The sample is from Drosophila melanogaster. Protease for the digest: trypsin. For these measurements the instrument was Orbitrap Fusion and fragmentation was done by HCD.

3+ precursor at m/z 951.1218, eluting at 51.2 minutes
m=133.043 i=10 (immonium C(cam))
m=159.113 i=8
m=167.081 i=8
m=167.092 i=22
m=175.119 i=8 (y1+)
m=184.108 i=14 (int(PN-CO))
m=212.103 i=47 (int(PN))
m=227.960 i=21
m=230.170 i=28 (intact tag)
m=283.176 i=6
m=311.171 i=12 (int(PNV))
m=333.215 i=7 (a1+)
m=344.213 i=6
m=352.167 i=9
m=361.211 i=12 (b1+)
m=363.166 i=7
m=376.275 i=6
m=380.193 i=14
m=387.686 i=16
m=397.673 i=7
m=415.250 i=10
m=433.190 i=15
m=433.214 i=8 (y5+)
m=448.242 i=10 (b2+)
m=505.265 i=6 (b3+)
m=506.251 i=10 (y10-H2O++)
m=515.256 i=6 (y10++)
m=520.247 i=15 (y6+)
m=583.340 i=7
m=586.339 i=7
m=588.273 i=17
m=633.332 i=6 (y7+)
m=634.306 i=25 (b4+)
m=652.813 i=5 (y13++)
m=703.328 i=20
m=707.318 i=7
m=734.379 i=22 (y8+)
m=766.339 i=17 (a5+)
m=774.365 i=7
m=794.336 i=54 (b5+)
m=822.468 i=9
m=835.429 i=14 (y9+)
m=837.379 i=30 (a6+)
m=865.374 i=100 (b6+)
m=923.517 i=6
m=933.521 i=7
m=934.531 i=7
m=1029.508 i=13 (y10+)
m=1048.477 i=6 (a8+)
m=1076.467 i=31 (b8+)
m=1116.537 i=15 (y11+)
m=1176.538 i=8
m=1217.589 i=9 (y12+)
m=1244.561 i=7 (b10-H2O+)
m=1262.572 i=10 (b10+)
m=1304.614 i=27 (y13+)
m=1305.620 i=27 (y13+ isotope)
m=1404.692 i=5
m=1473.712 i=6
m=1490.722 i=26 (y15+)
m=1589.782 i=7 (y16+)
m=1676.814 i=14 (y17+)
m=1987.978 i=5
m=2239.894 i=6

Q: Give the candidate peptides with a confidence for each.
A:
- (tmt)-MSGEC(cam)APNVSVSVSTSH(cam)TTISGGGSR: 0.90

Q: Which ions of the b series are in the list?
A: b1, b2, b3, b4, b5, b6, b8 and b10.

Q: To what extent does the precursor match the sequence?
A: That is an error of -0.1 ppm, since the calculated m/z is 951.1219.